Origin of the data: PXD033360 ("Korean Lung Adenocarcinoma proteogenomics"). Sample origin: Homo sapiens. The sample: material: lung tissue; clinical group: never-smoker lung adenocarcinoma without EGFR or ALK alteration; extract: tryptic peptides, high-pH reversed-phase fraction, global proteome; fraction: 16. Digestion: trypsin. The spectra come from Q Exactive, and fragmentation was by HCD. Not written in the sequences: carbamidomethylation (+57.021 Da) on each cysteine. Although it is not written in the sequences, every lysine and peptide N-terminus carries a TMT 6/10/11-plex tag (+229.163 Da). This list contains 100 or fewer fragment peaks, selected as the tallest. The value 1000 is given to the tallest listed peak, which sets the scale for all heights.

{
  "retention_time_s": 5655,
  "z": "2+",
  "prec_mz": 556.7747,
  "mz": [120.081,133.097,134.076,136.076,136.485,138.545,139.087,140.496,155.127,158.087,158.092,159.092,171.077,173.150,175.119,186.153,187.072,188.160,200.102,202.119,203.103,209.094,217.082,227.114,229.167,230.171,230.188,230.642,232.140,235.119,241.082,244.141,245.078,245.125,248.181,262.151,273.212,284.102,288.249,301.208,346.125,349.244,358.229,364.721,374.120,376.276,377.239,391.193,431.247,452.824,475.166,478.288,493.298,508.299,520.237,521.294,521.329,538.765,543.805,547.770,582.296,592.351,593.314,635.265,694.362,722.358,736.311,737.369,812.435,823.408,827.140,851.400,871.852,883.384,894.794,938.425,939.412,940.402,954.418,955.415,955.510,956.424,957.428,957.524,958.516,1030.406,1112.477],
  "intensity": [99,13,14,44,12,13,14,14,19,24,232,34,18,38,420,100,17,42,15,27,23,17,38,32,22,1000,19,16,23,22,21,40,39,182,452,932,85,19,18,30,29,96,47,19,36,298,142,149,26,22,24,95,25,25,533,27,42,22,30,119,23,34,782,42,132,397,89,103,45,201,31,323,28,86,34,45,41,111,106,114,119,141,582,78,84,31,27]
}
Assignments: y1 +R = 175.119; y2 +S = 262.151; y3 +E = 391.193; y4 +E = 520.237; y5 +D = 635.265; y6 +T = 736.311; b1 +F = 377.239; b2 +T = 478.288; b3 +D = 593.314; b4 +E = 722.358; b5 +E = 851.400; b6 +S = 938.425; y1-NH3 = 158.092; y2-H2O = 244.141; y2-NH3 = 245.125; a1 = 349.244; a4 = 694.362; a5 = 823.408; prec-H2O++ = 547.770; internal TD = 217.082; internal DE = 245.078; internal TDE = 346.125; internal DEE = 374.120; internal TDEE = 475.166; F immonium = 120.081; whole tag = 230.171
Potential peptides:
1) FTDEESR (prob. 99%)
Calculated monoisotopic mass: 1111.5349 Da | Precursor mass error: -0.0 ppm | Protein: Bcl-2-associated transcription factor 1 (BCLAF1, Q9NYF8) | Residues: 340-346 | Organism: Homo sapiens | Measured neutral mass: 1111.535 Da | Residues whose order the peaks leave open: none